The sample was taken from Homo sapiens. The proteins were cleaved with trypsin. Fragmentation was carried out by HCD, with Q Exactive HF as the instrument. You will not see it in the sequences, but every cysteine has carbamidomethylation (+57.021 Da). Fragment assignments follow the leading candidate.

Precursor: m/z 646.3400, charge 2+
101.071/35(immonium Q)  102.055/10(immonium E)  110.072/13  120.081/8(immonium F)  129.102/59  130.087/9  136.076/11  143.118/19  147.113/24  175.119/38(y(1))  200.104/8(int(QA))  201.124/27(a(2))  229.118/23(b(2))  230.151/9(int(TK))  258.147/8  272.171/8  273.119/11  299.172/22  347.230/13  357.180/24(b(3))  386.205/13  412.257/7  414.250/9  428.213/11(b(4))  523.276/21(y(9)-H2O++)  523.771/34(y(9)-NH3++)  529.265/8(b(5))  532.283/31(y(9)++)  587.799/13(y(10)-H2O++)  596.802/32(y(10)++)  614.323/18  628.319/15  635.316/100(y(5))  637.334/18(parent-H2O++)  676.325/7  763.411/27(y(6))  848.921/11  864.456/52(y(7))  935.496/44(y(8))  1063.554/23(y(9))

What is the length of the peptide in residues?
A total of 11 residues.

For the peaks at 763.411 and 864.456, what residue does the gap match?
A gap of 101.045 fits threonine (T), residue mass 101.048.

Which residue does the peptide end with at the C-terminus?
Arginine, i.e. R.

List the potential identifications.
VEQATKPSFER, probability 0.99

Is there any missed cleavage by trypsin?
None.

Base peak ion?
That peak, m/z 635.316, is y(5): the last 5 residues (PSFER), charge 1+.